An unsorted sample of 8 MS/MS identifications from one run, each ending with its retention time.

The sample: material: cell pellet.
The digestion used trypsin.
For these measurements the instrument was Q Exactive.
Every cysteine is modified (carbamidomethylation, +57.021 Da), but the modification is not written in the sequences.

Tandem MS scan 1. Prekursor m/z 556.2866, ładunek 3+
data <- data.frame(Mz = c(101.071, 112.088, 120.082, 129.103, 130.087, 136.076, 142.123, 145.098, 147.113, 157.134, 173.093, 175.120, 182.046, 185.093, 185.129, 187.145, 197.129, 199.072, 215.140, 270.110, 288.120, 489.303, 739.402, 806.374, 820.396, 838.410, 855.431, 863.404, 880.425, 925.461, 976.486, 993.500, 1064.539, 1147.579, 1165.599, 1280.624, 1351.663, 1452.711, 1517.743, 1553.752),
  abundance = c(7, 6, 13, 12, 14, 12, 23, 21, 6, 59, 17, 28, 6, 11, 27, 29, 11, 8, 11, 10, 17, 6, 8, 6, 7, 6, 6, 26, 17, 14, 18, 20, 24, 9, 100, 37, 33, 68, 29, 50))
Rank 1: ITTADTALGSEEFRR
Confidence: confident, 99%
Could also be: n/a
Ions assigned: {"1165.599": "y(10)", "1452.711": "y(13)", "157.134": "AL-CO internal", "1553.752": "y(14)", "1280.624": "y(11)", "1351.663": "y(12)", "187.145": "a(2)", "175.120": "y(1)", "185.129": "AL internal", "863.404": "y(7)-NH3", "1064.539": "y(9)", "145.098": "TA-CO internal", "993.500": "y(8)", "976.486": "y(8)-NH3", "173.093": "TA internal", "880.425": "y(7)", "288.120": "TAD internal", "120.082": "imm(F)", "215.140": "b(2)", "197.129": "b(2)-H2O", "270.110": "TAD-H2O internal", "1147.579": "y(10)-H2O", "806.374": "y(6)-NH3", "112.088": "imm(R-NH3)"}
RT (min): 38.3

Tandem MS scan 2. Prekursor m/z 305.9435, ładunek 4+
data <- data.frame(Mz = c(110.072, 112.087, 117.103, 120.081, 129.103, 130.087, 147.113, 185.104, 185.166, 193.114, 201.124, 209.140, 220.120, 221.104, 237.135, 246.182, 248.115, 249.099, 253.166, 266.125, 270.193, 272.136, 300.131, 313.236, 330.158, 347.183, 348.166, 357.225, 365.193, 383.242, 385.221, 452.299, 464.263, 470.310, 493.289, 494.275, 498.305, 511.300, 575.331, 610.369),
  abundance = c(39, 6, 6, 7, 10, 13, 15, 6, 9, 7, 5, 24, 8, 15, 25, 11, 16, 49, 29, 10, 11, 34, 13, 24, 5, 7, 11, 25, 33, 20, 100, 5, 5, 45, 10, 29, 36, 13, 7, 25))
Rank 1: IRDLIVQHVK
Confidence: confident, 99%
Could also be: n/a
Ions assigned: {"385.221": "b(3)", "470.310": "a(4)", "110.072": "imm(H)", "498.305": "b(4)", "272.136": "RD internal", "365.193": "VQH internal", "253.166": "b(2)-NH3", "494.275": "y(4)-NH3", "357.225": "a(3)", "237.135": "HV internal", "610.369": "y(5)", "209.140": "HV-CO internal", "383.242": "y(3)", "147.113": "y(1)", "511.300": "y(4)", "130.087": "y(1)-NH3", "246.182": "y(2)", "270.193": "b(2)", "493.289": "y(4)-H2O", "129.103": "y(1)-H2O", "266.125": "QH internal", "193.114": "b(3)²⁺", "112.087": "imm(R-NH3)", "464.263": "VQHV internal"}
RT (min): 29.3

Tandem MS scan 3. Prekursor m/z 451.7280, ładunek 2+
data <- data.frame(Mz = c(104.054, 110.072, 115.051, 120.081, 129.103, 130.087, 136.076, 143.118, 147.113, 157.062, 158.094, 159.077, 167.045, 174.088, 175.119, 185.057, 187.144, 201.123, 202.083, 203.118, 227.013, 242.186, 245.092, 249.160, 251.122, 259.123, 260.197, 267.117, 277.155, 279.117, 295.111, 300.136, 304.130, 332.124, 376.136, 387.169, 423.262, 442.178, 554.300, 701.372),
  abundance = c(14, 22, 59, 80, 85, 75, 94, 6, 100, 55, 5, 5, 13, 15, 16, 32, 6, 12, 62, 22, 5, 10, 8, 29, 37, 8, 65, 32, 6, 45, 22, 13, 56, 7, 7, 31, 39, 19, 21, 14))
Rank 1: SNFMYLK
Confidence: confident, 99%
Could also be: n/a
Ions assigned: {"147.113": "y(1)", "136.076": "imm(Y)", "129.103": "y(1)-H2O", "120.081": "imm(F)", "130.087": "y(1)-NH3", "260.197": "y(2)", "202.083": "b(2)", "279.117": "FM internal", "423.262": "y(3)", "251.122": "FM-CO internal", "267.117": "MY-CO internal", "185.057": "b(2)-NH3", "249.160": "YL-CO internal", "295.111": "MY internal", "554.300": "y(4)", "442.178": "FMY internal", "174.088": "a(2)", "104.054": "imm(M)", "701.372": "y(5)", "242.186": "y(2)-H2O", "332.124": "b(3)-NH3", "277.155": "YL internal"}
RT (min): 43.0

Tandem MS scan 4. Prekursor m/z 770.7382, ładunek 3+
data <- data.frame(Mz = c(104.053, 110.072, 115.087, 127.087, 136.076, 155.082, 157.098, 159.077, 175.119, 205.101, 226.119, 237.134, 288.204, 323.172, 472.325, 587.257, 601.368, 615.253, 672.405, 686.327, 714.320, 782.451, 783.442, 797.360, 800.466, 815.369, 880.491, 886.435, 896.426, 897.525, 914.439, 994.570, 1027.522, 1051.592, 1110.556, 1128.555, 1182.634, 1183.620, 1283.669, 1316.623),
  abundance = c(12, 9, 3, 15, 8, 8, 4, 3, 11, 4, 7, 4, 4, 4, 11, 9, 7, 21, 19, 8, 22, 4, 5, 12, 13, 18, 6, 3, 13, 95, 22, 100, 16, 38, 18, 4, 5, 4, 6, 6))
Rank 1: DAYGAHVTVITMGPPQAEAILR
Confidence: confident, 99%
Could also be: n/a
Ions assigned: {"994.570": "y(9)", "897.525": "y(8)", "1051.592": "y(10)", "714.320": "b(7)", "914.439": "b(9)", "615.253": "b(6)", "672.405": "y(6)", "815.369": "b(8)", "1110.556": "b(11)-H2O", "1027.522": "b(10)", "127.087": "GP-CO internal", "800.466": "y(7)", "896.426": "b(9)-H2O", "797.360": "b(8)-H2O", "104.053": "imm(M)", "472.325": "y(4)", "175.119": "y(1)", "110.072": "imm(H)", "587.257": "a(6)", "136.076": "imm(Y)", "686.327": "a(7)", "155.082": "GP internal", "601.368": "y(5)", "226.119": "PQ internal", "1316.623": "b(13)", "880.491": "y(8)-NH3", "1283.669": "y(12)", "1182.634": "y(11)", "783.442": "y(7)-NH3", "323.172": "PPQ internal", "782.451": "y(7)-H2O", "288.204": "y(2)", "237.134": "HV internal", "159.077": "a(2)"}
RT (min): 61.3

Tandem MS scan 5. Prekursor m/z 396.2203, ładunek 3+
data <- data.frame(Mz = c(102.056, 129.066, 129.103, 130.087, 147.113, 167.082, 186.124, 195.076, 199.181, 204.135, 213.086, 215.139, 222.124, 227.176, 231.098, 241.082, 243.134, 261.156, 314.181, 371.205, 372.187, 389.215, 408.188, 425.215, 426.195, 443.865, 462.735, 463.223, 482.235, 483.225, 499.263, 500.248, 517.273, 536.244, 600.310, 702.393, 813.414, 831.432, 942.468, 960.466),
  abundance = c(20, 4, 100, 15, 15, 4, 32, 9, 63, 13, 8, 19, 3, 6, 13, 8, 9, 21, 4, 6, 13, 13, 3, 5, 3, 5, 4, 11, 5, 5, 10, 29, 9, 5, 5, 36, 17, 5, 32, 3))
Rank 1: IIEEGKQQGGK
Confidence: confident, 99%
Could also be: n/a
Ions assigned: {"129.103": "y(1)-H2O", "199.181": "a(2)", "702.393": "y(7)", "186.124": "y(2)-H2O", "942.468": "y(9)-H2O", "500.248": "y(5)-NH3", "261.156": "y(3)", "102.056": "imm(E)", "215.139": "IE-CO internal", "147.113": "y(1)", "130.087": "y(1)-NH3", "372.187": "y(4)-NH3", "389.215": "y(4)", "204.135": "y(2)", "517.273": "y(5)", "243.134": "IE internal", "227.176": "b(2)", "371.205": "y(4)-H2O", "831.432": "y(8)", "314.181": "GKQ internal"}
RT (min): 14.3

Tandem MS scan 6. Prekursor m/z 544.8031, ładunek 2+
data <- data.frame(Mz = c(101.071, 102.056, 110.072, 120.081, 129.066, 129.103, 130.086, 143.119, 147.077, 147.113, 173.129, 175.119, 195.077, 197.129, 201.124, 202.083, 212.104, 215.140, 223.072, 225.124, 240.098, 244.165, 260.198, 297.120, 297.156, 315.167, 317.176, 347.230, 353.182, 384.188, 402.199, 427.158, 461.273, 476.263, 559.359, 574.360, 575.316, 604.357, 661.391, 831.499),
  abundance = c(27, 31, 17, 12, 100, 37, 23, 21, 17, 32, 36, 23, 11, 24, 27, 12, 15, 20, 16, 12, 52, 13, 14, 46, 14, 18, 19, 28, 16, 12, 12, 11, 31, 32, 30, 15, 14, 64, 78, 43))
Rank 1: EQGLSLNSLK
Confidence: confident, 99%
Could also be: n/a
Ions assigned: {"661.391": "y(6)", "240.098": "b(2)-H2O", "297.120": "b(3)-H2O", "831.499": "y(8)", "129.103": "y(1)-H2O", "147.113": "y(1)", "102.056": "a(1)", "461.273": "y(4)", "347.230": "y(3)", "101.071": "imm(Q)", "130.086": "y(1)-NH3", "315.167": "SLN internal", "574.360": "y(5)", "260.198": "y(2)", "297.156": "SLN-H2O internal", "402.199": "SLNS internal"}
RT (min): 43.1

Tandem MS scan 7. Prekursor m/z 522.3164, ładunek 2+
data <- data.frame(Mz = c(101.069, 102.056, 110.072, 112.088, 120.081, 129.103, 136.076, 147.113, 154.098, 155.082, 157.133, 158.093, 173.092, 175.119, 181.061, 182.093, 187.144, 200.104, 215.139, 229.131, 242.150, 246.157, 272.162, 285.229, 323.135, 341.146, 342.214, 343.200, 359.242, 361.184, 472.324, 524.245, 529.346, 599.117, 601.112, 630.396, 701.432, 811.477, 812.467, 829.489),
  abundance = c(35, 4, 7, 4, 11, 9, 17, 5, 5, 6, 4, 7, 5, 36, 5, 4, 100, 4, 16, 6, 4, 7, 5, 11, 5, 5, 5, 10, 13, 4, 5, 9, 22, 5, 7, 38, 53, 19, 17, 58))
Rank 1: TLQATGLLAR
Confidence: confident, 99%
Could also be: n/a
Ions assigned: {"187.144": "a(2)", "829.489": "y(8)", "701.432": "y(7)", "630.396": "y(6)", "175.119": "y(1)", "529.346": "y(5)", "811.477": "y(8)-H2O", "812.467": "y(8)-NH3", "215.139": "b(2)", "359.242": "y(3)", "343.200": "b(3)", "246.157": "y(2)", "158.093": "y(1)-NH3", "229.131": "y(2)-NH3", "155.082": "AT-H2O internal", "342.214": "y(3)-NH3", "472.324": "y(4)", "173.092": "AT internal", "272.162": "TGL internal", "112.088": "imm(R-NH3)", "242.150": "LQ internal", "200.104": "QA internal"}
RT (min): 42.3

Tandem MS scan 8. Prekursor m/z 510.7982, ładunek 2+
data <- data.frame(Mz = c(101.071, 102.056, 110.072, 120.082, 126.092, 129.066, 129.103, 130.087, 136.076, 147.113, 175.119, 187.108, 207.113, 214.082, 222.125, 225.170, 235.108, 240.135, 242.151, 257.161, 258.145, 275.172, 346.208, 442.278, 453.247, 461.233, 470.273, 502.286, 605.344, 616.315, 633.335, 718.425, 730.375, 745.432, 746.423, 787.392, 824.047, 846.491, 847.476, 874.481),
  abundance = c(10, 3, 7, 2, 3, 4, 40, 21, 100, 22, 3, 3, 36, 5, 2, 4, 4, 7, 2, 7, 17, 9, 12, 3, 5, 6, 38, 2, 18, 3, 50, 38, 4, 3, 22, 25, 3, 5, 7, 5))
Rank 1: RLAEYIQK
Confidence: confident, 99%
Could also be: n/a
Ions assigned: {"136.076": "imm(Y)", "633.335": "b(5)", "129.103": "y(1)-H2O", "718.425": "a(6)", "470.273": "b(4)", "147.113": "y(1)", "746.423": "b(6)", "130.087": "y(1)-NH3", "605.344": "a(5)", "258.145": "y(2)-NH3", "101.071": "imm(Q)", "275.172": "y(2)", "257.161": "y(2)-H2O", "846.491": "a(7)", "874.481": "b(7)", "453.247": "b(4)-NH3", "442.278": "a(4)", "616.315": "b(5)-NH3", "102.056": "imm(E)", "502.286": "p-NH3²⁺", "242.151": "IQ internal"}
RT (min): 26.1